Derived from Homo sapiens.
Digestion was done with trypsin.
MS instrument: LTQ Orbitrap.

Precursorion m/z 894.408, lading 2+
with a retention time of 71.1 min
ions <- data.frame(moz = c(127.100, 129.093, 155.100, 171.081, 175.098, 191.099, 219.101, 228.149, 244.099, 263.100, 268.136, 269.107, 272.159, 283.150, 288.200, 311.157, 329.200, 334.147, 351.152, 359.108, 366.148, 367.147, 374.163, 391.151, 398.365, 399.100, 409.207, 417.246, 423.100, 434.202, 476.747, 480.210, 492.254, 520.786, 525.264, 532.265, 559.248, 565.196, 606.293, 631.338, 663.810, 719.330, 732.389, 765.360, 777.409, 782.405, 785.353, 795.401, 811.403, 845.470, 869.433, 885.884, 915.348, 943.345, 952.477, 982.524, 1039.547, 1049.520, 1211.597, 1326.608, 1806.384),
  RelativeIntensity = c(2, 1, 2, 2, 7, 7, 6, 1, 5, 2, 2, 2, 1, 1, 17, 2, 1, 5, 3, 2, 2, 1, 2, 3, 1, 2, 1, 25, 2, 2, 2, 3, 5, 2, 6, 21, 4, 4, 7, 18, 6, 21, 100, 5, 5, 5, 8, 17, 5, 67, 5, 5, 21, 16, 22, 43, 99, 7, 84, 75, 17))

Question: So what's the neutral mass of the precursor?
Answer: 1786.801 Da, which is the difference m/z − 1.00728 multiplied by 2.

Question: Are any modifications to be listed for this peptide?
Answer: No, there is none to report.

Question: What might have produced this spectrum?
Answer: AFDQDGDGHITVDELR
Reliability: secure

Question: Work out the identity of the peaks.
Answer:
263.10	FD internal
288.20	y2
417.25	y3
532.27	y4
606.29	y11^2
631.34	y5
663.81	y12^2
719.33	y13-NH3^2
732.39	y6
785.35	y14^2
845.47	y7
885.88	precursor-NH3^2
915.35	a9
943.35	b9
982.52	y8
1039.55	y9
1211.60	y11
1326.61	y12

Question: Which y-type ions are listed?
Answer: y2, y3, y4, y5, y6, y7, y8, y9, y11, y12 and y14.

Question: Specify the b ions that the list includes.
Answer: b9.

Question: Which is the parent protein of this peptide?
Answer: Calmodulin-like protein 5 (CALML5, Q9NZT1), residues 89 to 104.